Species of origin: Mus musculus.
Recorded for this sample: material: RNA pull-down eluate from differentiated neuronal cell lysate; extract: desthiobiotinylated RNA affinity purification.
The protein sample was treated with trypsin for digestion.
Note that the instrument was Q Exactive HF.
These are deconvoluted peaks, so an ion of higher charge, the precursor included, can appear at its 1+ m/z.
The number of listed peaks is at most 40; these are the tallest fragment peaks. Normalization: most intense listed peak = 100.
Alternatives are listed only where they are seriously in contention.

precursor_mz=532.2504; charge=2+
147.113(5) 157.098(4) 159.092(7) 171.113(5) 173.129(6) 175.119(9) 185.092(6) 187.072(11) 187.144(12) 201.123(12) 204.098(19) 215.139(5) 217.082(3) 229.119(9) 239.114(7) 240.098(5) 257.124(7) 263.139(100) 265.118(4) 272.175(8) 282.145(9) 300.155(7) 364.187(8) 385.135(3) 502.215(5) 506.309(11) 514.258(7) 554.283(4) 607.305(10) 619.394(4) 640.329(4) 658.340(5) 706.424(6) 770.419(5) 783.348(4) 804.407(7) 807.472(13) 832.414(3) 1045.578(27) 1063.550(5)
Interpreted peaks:
y2 +PF	263.14
y3 +T	364.19
b2 +VE	229.12
b5 +GSE	502.22
b8-H2O	783.35
a2	201.12
int(PTT-H2O)	282.15
int(PTT)	300.16
Assignment: VEGSEPTTPF (80%)